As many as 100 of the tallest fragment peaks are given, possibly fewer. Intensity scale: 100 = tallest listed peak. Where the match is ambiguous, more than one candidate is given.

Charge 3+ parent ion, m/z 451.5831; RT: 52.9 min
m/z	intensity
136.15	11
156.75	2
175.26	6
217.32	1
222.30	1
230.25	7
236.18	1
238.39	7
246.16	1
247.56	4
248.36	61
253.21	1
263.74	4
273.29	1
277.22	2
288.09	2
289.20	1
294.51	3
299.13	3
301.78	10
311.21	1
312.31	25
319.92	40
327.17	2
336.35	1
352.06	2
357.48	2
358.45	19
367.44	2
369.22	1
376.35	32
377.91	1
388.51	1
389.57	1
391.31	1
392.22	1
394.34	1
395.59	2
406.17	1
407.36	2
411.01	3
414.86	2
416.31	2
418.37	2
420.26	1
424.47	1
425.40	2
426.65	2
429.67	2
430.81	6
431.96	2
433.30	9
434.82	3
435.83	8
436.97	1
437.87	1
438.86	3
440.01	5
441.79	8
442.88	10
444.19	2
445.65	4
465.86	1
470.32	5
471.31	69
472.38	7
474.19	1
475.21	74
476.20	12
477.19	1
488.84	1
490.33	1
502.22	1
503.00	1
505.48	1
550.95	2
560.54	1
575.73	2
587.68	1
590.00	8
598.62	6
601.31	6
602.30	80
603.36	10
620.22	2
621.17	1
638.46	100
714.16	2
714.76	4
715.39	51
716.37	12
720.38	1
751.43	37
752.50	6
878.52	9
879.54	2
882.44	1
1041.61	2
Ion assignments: y1 +R (175.26), y2 +H (312.31), y3 +Y (475.21), y3 2+ (238.39), y4 +Y (638.46), y4 2+ (319.92), y5 +L (751.43), y5 2+ (376.35), y6 2+ +M (441.79), b2 +[+229.1629]-QL (471.31), b3 +M (602.30), b3 2+ (301.78), b4 +L (715.39), b4 2+ (358.45), b5 +Y (878.52), b5 2+ (440.01), b7 2+ +YH (590.00), b5-H2O 2+ (430.81), Y immonium (136.15), b2 isotope (472.38), y3 isotope (476.20), b3 isotope (603.36), b4 isotope (716.37), y5 isotope (752.50), b5 isotope (879.54)
Proposed peptides:
1. [+229.1629]-QLMLYYHR	99%
Modified residues: a TMT 6/10/11-plex tag on the N-terminus | Elemental formula: C60[13C]4H98N15[15N]O14S | Calculated monoisotopic mass: 1351.7274 Da | Matched intensity: 74% | Bond coverage: 6 of 7 | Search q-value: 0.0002 | From protein: Cilia- and flagella-associated protein 298 (CFAP298, P57076) | Residues: 241-248 | Taxon: Homo sapiens | Measured neutral mass: 1351.727 Da

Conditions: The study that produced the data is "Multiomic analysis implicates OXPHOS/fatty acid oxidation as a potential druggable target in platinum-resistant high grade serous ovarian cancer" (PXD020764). Organism of origin: Homo sapiens. Sample conditions: material: cells; health: high grade serous ovarian cancer; extract: acetyl-lysine peptide enrichment (acetylome); multiplexed conditions: cell line pairs (platinum-sensitive and resistant), carboplatin 8 h, 24 h or vehicle, plus bridge channel. The proteins underwent trypsin digestion. The instrument in this experiment was Orbitrap Fusion; ions were fragmented by CID. Low-resolution MS/MS; allow 0.5 m/z on fragment masses.